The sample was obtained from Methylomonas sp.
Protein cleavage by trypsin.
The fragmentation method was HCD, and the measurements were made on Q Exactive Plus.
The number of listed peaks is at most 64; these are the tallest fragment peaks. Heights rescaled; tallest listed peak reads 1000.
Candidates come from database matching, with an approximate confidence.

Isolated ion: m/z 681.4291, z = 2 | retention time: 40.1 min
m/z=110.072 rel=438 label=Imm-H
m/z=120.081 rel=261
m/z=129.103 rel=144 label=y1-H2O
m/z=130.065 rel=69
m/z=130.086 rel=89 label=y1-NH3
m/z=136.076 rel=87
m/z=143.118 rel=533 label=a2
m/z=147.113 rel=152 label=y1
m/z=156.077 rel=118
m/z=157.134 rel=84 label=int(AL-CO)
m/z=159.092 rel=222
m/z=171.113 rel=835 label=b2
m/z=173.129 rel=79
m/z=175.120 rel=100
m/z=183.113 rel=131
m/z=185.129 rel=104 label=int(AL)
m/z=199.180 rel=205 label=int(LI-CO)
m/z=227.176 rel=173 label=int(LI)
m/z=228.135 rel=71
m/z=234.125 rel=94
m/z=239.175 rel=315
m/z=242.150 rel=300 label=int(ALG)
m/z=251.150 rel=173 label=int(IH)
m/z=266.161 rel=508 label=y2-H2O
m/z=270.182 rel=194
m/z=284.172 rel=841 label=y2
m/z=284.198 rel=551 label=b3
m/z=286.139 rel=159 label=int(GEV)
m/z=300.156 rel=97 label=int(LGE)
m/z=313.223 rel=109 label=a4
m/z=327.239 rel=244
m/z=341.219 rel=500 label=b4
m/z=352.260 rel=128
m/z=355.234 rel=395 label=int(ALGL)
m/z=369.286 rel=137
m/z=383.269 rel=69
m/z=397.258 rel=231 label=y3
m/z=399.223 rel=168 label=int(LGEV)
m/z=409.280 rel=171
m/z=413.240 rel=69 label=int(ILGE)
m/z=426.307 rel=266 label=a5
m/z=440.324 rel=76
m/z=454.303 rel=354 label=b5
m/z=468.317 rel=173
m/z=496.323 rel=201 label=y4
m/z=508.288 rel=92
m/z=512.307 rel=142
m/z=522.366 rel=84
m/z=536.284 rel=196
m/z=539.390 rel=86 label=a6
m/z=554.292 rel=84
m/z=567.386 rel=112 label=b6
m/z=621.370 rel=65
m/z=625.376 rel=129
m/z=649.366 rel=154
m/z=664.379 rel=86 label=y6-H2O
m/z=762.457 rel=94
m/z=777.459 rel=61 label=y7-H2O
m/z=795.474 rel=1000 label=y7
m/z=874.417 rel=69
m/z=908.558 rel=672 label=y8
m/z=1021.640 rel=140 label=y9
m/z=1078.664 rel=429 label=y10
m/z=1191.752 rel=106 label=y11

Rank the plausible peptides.
VALGLILGEVIHK (confident)

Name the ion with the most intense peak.
The ion y7 gives the peak at m/z 795.474; it corresponds to the last 7 residues (LGEVIHK), charge 1+.